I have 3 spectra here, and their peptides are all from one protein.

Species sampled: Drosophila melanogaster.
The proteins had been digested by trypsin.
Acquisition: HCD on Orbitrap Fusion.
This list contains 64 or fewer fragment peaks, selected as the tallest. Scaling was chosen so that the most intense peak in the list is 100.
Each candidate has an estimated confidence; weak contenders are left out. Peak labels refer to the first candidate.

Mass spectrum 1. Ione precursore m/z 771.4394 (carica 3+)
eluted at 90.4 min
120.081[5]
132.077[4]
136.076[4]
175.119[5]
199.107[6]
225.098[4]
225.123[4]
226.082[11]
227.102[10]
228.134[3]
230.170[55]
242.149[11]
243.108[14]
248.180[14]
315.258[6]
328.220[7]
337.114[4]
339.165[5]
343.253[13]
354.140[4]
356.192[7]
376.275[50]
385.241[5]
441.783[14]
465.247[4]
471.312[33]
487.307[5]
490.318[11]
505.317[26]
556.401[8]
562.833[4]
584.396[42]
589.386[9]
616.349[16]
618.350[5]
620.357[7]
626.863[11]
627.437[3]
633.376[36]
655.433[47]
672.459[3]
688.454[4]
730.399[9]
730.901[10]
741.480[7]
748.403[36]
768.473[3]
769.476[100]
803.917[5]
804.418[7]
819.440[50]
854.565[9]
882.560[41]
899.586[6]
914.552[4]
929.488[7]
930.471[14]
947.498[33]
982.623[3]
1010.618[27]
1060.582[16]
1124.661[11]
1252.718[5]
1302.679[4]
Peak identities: 376.28 [y1+ +K(+229.16)] | 505.32 [y2+ +E] | 633.38 [y3+ +Q] | 748.40 [y4+ +D] | 819.44 [y5+ +A] | 947.50 [y6+ +Q] | 1060.58 [y7+ +L] | 1302.68 [y9+ +NQ] | 343.25 [b1+ +(+229.16)-L] | 471.31 [b2+ +Q] | 584.40 [b3+ +L] | 655.43 [b4+ +A] | 769.48 [b5+ +N] | 882.56 [b6+ +L] | 1010.62 [b7+ +Q] | 1124.66 [b8+ +N] | 1252.72 [b9+ +Q] | 487.31 [y2-H2O+] | 616.35 [y3-NH3+] | 730.40 [y4-H2O+] | 929.49 [y6-H2O+] | 930.47 [y6-NH3+] | 465.25 [y6-H2O++] | 315.26 [a1+] | 556.40 [a3+] | 627.44 [a4+] | 741.48 [a5+] | 854.57 [a6+] | 982.62 [a7+] | 228.13 [NL internal] | 242.15 [QL internal] | 243.11 [QN internal] | 356.19 [NLQ internal] | 230.17 [tag ion]
Rank 1: (+229.16)-LQLANLQNQLQADQEK(+229.16) 0.99

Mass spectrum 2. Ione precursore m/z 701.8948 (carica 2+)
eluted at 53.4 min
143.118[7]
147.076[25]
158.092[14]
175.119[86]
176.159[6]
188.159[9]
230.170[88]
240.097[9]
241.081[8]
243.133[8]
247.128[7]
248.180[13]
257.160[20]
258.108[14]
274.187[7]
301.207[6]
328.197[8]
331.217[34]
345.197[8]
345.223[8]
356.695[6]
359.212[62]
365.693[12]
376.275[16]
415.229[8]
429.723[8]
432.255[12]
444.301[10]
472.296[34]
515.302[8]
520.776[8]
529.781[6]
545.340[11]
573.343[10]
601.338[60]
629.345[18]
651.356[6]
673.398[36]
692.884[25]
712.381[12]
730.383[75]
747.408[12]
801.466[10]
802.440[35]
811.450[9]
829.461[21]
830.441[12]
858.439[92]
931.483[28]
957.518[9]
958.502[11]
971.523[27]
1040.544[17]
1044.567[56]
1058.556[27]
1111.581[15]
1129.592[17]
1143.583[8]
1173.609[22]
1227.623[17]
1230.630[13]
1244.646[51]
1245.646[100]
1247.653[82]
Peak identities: 175.12 [y1+ +R] | 274.19 [y2+ +V] | 345.22 [y3+ +A] | 432.26 [y4+ +S] | 545.34 [y5+ +L] | 673.40 [y6+ +Q] | 802.44 [y7+ +E] | 931.48 [y8+ +E] | 1044.57 [y9+ +L] | 359.21 [b1+ +(+229.16)-E] | 472.30 [b2+ +L] | 601.34 [b3+ +E] | 730.38 [b4+ +E] | 858.44 [b5+ +Q] | 971.52 [b6+ +L] | 1058.56 [b7+ +S] | 1129.59 [b8+ +A] | 158.09 [y1-NH3+] | 257.16 [y2-NH3+] | 328.20 [y3-NH3+] | 415.23 [y4-NH3+] | 1040.54 [b7-H2O+] | 1111.58 [b8-H2O+] | 331.22 [a1+] | 444.30 [a2+] | 573.34 [a3+] | 830.44 [a5+] | 692.88 [prec-H2O++] | 240.10 [EQ-H2O internal] | 243.13 [LE internal] | 258.11 [EQ internal] | 230.17 [tag ion]
Rank 1: (+229.16)-ELEEQLSAVR 0.90

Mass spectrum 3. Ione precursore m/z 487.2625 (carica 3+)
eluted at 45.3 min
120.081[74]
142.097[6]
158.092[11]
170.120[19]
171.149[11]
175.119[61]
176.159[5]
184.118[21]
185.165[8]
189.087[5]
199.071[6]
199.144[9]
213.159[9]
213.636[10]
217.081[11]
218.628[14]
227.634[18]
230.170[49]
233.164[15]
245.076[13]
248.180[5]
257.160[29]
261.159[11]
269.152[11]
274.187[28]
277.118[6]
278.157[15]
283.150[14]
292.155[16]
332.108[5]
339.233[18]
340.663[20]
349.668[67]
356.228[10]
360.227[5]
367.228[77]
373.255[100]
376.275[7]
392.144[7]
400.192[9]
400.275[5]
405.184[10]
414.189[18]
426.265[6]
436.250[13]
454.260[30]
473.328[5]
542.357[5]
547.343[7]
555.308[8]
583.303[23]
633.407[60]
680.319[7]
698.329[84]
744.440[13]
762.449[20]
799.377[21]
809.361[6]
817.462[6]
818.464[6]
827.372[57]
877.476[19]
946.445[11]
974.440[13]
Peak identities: 175.12 [y1+ +R] | 274.19 [y2+ +V] | 373.26 [y3+ +V] | 633.41 [y5+ +FI] | 762.45 [y6+ +E] | 877.48 [y7+ +D] | 367.23 [b1+ +(+229.16)-H] | 184.12 [b1++] | 454.26 [b2+ +S] | 227.63 [b2++] | 583.30 [b3+ +E] | 292.16 [b3++] | 698.33 [b4+ +D] | 349.67 [b4++] | 827.37 [b5+ +E] | 414.19 [b5++] | 974.44 [b6+ +F] | 158.09 [y1-NH3+] | 257.16 [y2-NH3+] | 356.23 [y3-NH3+] | 744.44 [y6-H2O+] | 436.25 [b2-H2O+] | 218.63 [b2-H2O++] | 283.15 [b3-H2O++] | 680.32 [b4-H2O+] | 340.66 [b4-H2O++] | 809.36 [b5-H2O+] | 405.18 [b5-H2O++] | 339.23 [a1+] | 426.27 [a2+] | 555.31 [a3+] | 799.38 [a5+] | 946.45 [a6+] | 171.15 [VV-CO internal] | 185.17 [IV-CO internal] | 189.09 [SE-CO internal] | 199.07 [SE-H2O internal] | 199.14 [VV internal] | 213.16 [IV internal] | 217.08 [SE internal] | 233.16 [FI-CO internal] | 245.08 [ED internal] | 261.16 [FI internal] | 277.12 [EF internal] | 332.11 [SED internal] | 360.23 [FIV internal] | 392.14 [DEF internal] | 120.08 [imm. F] | 230.17 [tag ion]
Rank 1: (+229.16)-HSEDEFIVVR 0.99

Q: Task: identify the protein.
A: Golgi microtubule-associated protein, isoform D (Gmap, A0A4D6K5M0).

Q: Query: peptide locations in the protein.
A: HSEDEFIVVR (317-326), ELEEQLSAVR (718-727), LQLANLQNQLQADQEK (746-761).

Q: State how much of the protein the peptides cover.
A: Coverage: 36 of 1401 residues, 3%.